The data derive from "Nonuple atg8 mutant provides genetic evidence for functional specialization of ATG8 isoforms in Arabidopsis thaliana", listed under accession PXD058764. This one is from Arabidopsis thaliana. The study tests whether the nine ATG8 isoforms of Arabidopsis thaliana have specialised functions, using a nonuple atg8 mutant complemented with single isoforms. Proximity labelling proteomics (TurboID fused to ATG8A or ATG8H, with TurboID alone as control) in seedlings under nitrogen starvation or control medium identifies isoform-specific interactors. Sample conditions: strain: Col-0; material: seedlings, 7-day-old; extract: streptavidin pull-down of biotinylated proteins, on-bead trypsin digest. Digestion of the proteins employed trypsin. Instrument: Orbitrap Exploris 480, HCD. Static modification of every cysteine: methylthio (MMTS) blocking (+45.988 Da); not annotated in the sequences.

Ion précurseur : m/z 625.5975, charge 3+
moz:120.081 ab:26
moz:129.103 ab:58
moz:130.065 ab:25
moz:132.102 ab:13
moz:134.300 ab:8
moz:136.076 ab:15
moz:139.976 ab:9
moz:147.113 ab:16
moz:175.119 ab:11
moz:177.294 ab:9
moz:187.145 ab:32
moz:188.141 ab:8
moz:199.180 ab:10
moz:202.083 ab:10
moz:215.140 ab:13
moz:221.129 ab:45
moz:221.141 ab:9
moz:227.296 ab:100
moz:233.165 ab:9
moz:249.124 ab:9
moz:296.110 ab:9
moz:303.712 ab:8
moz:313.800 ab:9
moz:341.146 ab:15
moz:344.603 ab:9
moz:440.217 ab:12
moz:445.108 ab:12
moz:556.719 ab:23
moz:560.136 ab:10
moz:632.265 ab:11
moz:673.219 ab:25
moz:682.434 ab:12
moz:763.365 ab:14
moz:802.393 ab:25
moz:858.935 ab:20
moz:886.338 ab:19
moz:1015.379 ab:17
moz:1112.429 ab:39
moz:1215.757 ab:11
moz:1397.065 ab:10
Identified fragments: 147.113 y1 +K; 296.110 y2 +C; 445.108 y3 +C; 560.136 y4 +D; 673.219 y5 +L; 886.338 y7 +NV; 1015.379 y8 +E; 1112.429 y9 +P; 556.719 y9^2+; 249.124 b2 +TF; 763.365 b7; 129.103 y1-H2O; 632.265 b6-H2O; 221.129 a2; 341.146 int PEN; 440.217 int PENV; 120.081 imm. F
Assignment: TFAESNLPENVLDCCK (0.99)
Mass error: -0.6 ppm; Intensity explained: 48%; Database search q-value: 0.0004; Observed mass: 1873.771 Da